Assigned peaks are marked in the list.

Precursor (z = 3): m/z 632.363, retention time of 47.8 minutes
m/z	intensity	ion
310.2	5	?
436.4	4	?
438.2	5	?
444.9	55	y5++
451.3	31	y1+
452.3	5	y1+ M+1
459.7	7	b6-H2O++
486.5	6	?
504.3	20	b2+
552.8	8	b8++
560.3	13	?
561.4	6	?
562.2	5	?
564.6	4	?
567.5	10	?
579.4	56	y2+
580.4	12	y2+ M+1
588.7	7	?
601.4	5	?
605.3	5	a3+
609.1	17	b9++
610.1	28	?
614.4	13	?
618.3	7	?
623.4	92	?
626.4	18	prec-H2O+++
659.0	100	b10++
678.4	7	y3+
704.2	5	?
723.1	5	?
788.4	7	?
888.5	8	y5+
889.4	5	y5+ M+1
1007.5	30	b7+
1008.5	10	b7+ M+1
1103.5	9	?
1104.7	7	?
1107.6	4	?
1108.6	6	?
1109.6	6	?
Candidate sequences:
* (+304.21)-QAESSEAPLVQK(+304.21) | 99%
Calculated mass: 1894.0657 Da; Explained intensity: 60%; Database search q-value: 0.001; Source protein: Nesprin-2 (SYNE2, Q8WXH0); Measured neutral mass: 1894.067 Da; Residues whose order the peaks leave open: Q1-A2, E3-A7

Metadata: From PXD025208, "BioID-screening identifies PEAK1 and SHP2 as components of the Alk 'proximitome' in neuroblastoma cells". Species of origin: Homo sapiens. Experimental condition: strain: neuroblastoma cell line expressing inducible ALK-BirA*; material: cells; extract: streptavidin pull-down of biotinylated proteins. Enzyme used for proteolysis: trypsin. Spectra were recorded on Orbitrap Fusion Lumos using CID fragmentation. Low-resolution MS/MS; allow 0.5 m/z on fragment masses.